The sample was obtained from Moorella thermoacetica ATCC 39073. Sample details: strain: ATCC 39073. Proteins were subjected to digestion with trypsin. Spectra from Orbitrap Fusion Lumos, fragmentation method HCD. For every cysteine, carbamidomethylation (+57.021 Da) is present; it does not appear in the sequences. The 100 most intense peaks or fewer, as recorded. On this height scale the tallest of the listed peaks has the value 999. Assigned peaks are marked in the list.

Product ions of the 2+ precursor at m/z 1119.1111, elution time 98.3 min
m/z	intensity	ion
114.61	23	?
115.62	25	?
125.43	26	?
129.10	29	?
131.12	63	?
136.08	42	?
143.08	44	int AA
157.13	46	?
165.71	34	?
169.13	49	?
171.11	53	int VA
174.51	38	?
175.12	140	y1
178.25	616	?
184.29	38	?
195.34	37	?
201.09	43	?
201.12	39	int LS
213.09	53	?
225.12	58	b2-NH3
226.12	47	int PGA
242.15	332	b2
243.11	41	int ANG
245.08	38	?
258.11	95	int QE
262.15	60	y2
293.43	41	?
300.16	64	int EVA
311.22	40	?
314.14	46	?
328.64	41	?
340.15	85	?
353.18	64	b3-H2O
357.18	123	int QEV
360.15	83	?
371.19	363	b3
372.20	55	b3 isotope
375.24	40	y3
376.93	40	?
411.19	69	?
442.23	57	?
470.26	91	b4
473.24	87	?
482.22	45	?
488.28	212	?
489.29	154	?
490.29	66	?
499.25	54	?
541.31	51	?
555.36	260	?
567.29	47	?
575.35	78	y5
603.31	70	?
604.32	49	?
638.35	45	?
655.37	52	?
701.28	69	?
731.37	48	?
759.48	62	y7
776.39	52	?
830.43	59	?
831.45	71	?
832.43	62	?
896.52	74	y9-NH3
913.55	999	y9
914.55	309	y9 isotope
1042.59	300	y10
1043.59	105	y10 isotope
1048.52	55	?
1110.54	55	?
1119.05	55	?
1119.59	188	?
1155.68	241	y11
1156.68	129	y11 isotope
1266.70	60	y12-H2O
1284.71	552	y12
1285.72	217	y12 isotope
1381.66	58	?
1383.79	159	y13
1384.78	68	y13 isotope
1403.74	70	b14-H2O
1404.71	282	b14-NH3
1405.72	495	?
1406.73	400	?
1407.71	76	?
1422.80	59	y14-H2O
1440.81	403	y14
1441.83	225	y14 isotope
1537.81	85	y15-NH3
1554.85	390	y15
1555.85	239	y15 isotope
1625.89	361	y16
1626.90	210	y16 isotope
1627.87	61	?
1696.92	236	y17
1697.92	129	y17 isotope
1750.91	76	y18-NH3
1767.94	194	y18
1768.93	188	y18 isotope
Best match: LQEVAAANGVEIEPGALSLLSR (confidence 0.99)
PTMs: none
Chemical formula: C97H165N27O33
Intensity explained: 64%
Cleavages seen: 17 of 21
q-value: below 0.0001
Taxon: Moorella thermoacetica